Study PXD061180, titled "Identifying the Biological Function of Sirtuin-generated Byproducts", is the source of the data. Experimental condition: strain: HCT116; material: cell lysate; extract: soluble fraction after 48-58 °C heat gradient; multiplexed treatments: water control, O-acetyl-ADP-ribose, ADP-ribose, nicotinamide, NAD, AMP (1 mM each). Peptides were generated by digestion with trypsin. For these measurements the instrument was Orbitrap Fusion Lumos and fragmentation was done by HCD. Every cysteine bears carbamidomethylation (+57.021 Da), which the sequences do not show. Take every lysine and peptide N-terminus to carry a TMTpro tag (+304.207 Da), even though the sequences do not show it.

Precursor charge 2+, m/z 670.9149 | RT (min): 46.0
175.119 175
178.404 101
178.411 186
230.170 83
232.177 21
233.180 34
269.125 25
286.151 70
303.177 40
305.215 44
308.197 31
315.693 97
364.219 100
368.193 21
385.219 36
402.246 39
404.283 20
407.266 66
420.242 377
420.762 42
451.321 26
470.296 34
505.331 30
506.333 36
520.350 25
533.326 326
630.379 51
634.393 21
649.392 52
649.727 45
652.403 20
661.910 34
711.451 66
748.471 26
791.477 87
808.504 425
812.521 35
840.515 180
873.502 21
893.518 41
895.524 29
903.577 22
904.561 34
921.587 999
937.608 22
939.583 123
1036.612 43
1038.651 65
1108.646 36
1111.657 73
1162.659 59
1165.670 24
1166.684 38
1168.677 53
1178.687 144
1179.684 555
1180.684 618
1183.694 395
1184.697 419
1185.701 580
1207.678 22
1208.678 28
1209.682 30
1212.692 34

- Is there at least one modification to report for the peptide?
  Negative.

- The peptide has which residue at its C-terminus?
  Arginine, written R.

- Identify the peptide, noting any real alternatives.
  DLPPLVVQR (prob. 0.99)

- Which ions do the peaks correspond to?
  y1 = 175.119, y2 = 303.177, y3 = 402.246, y6 = 711.451, y7 = 808.504, y8 = 921.587, b1 = 420.242, b2 = 533.326, b3 = 630.379, b5 = 840.515, b6 = 939.583, b7 = 1038.651, y2-NH3 = 286.151, y3-NH3 = 385.219, y7-NH3 = 791.477, y8-NH3 = 904.561, a2 = 505.331, a5 = 812.521, precursor-H2O 2+ = 661.910, int. LPP = 308.197, int. PPLV = 407.266, int. PPLVV = 506.333, int. PPLVVQ = 634.393, cleaved tag = 305.215

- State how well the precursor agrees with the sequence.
  +0.3 ppm, based on a calculated m/z of 670.9147.

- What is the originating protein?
  Biogenesis of lysosome-related organelles complex 1 subunit 3 (BLOC1S3, Q6QNY0), residues 79 to 87.

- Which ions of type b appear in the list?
  b1, b2, b3, b5, b6 and b7.